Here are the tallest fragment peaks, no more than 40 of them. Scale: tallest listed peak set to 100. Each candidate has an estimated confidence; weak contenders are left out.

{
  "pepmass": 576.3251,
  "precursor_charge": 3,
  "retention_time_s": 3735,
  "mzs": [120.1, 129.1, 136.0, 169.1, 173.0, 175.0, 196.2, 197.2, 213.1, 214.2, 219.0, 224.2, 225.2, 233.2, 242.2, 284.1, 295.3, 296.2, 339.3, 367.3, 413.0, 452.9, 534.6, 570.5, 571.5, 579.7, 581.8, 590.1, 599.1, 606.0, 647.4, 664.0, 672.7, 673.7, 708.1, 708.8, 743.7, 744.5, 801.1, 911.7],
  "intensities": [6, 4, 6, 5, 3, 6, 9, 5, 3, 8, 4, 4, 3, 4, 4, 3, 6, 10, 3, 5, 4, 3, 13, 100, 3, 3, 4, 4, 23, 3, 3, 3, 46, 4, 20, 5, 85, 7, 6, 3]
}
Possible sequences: {"QLAAFERPNGLLIER": "99%"}
Mods: none
Formula: C77H127N23O22
Error: +0.5 ppm
Share of listed intensity explained: 75%
From protein: Gamma-glutamyl phosphate reductase (proA, A9W6Q2)
Location: 111-125
Measured neutral mass: 1725.953 Da
Assigned peaks: p-H2O+++ (570.5), y13++ (743.7), y11++ (672.7), y10++ (599.1), y12++ (708.1), y9++ (534.6), b3-NH3 (296.2), a2 (214.2), b3-H2O (295.3), y1 (175.0), Imm-F (120.1), b2-H2O (224.2), b2 (242.2), y8 (911.7)

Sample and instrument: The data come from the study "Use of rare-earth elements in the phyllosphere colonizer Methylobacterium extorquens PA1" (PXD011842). In terms of species, the sample is from Methylorubrum extorquens PA1. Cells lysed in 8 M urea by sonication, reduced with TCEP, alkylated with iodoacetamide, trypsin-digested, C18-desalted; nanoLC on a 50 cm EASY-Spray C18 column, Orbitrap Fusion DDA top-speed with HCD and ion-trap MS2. Sample conditions: strain: PA1; material: bacterial cells. Enzyme used for proteolysis: trypsin. Instrument = Orbitrap Fusion; fragmentation = HCD. Fragment tolerance: 0.5 m/z.